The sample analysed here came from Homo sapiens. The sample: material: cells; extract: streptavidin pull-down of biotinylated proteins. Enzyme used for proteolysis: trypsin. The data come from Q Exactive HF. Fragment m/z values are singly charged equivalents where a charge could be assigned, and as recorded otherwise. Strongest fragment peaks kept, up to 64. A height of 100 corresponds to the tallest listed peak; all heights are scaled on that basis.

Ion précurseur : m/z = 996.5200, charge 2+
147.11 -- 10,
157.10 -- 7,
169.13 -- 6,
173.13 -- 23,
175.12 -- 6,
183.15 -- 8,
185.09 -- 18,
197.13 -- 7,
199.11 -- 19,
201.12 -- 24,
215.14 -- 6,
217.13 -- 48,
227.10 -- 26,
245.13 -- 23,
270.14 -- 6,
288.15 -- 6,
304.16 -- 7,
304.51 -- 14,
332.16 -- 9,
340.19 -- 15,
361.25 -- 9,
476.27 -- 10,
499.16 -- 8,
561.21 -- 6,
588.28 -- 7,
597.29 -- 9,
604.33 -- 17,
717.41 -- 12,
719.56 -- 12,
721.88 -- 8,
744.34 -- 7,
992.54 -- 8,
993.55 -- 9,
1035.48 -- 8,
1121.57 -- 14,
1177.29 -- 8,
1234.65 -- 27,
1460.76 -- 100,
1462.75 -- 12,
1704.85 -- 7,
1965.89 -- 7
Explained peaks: y(1) (147.11); SP-CO internal (157.10); a(2) (173.13); SP internal (185.09); TI-H2O internal (197.13); PE-CO internal (199.11); b(2) (201.12); TI internal (215.14); PF-CO internal (217.13); PE internal (227.10); PF internal (245.13); b(3)-H2O (270.14); b(3) (288.15); SPF internal (332.16); PEL internal (340.19); y(3) (361.25); y(4) (476.27); PELEQ internal (597.29); y(5) (604.33); y(6) (717.41); y(12)-H2O 2+ (721.88); y(8) (992.54); y(8) 13C (993.55); y(9) (1121.57); y(10) (1234.65); y(12) (1460.76)
Hits:
- SISPFPELEQFLQDTIK, probability 99%
PTMs: none
Chemical formula: C92H142N20O29
Intensity explained: 79%
Backbone bonds with an ion: 11 of 16
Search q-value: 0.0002
Protein match: FAD synthase (FLAD1, Q8NFF5)
Protein's organism: Homo sapiens
Observed mass: 1991.025 Da